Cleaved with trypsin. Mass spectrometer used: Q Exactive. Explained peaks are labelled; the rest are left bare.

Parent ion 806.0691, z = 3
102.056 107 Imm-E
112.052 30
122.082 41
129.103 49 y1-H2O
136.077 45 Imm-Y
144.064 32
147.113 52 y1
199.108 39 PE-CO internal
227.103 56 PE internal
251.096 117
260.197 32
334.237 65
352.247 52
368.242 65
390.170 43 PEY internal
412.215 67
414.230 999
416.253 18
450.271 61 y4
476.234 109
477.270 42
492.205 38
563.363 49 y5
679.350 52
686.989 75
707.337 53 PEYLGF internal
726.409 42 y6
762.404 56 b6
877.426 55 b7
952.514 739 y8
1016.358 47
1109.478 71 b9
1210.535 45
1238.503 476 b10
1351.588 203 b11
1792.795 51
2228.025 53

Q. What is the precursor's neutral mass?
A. 2415.185 Da, where the mass equals 3 times (m/z − 1.00728).

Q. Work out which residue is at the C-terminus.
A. K, that is, lysine.

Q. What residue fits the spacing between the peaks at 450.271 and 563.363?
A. It works out to 113.092, which fits leucine or isoleucine (L/I) (residue mass 113.084).

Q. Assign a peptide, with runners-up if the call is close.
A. RVFIMDDCEELIPEYLGFVK
Reliability: 0.99
Runners-up: none

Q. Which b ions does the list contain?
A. b6, b7, b9, b10 and b11.

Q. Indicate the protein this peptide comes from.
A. Histidine kinase/HSP90-like ATPase domain-containing protein (GSPATT00027802001, A0BE04), residues 343 to 362 (not unique: other genes encoding it, 5).

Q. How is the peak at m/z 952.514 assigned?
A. The ion y8 accounts for m/z 952.514: the last 8 residues (PEYLGFVK), charge 1+.